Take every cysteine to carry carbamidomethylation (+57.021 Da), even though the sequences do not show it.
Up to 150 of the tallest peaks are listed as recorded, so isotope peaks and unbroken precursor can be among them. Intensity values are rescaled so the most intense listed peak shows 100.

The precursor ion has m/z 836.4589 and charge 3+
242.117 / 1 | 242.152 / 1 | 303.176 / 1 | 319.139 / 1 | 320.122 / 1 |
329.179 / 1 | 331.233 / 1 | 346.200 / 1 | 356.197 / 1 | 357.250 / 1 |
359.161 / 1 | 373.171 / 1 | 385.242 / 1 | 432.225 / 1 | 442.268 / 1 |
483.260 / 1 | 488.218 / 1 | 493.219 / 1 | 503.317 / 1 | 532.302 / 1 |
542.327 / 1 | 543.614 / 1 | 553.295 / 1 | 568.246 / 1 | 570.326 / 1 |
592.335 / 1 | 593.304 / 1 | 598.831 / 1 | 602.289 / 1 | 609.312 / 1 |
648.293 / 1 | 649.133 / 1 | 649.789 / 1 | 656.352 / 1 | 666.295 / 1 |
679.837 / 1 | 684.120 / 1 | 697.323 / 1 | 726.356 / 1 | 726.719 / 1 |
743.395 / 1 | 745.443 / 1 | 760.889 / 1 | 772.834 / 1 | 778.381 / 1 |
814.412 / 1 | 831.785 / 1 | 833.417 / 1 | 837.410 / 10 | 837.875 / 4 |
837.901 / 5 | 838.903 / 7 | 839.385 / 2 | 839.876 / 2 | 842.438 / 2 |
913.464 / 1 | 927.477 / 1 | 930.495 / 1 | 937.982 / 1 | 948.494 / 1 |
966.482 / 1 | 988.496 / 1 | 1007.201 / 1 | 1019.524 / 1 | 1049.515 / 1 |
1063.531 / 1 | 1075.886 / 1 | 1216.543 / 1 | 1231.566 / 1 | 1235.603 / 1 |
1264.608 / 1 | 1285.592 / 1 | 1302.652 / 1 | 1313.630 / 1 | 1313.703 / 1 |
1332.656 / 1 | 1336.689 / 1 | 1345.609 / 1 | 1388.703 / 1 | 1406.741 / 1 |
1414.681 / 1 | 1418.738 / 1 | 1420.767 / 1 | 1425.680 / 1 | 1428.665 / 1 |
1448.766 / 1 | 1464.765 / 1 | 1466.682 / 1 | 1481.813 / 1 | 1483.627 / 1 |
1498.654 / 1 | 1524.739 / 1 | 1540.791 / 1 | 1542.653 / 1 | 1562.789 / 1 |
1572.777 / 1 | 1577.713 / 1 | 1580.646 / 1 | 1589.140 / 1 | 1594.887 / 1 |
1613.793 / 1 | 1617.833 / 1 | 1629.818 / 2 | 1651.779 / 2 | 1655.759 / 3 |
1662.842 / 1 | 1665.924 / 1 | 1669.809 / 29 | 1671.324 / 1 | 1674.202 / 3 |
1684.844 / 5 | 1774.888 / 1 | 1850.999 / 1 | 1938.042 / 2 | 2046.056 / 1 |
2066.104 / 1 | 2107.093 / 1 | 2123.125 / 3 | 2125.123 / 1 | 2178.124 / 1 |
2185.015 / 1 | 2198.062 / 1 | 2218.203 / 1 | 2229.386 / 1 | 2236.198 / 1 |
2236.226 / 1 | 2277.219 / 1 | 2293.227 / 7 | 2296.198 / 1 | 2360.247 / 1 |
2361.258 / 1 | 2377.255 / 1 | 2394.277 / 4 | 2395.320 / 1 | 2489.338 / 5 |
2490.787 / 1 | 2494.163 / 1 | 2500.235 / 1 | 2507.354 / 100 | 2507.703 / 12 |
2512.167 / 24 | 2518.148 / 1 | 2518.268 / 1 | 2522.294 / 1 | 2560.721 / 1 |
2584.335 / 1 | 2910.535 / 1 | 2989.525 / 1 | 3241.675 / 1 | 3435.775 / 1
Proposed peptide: LTGLGQSNAALREHNSILETALAK
How sure: 90%
Mods: none
Chemical formula: C107H183N33O36
Measured neutral mass: 2506.355 Da
Assigned peaks: parent (2507.354) | y22 (2293.227) | y23 (2394.277) | y20 (2123.125) | y18 (1938.042) | b9 (842.438) | a4 (357.250) | y19 (2066.104) | y15 (1665.924) | y21 (2236.198) | b4 (385.242) | b14 (1448.766) | y23-NH3 (2377.255) | y13 (1481.813) | b6 (570.326) | y7 (745.443) | y3 (331.233) | y17 (1850.999) | y21-H2O (2218.203) | a14 (1420.767) | y14 (1594.887) | b13(2+) (656.352) | b6-NH3 (553.295) | y5 (503.317) | y11(2+) (598.831) | b5 (442.268) | a6 (542.327)

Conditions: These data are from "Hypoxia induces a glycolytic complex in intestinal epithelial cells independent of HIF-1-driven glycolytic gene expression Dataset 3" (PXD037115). In terms of species, the sample is from Homo sapiens. Sample conditions: strain: Caco-2; material: cells. Enzyme: trypsin. The data come from Q Exactive. Processing: isotope clusters collapsed and converted to charge 1; other peaks left as measured.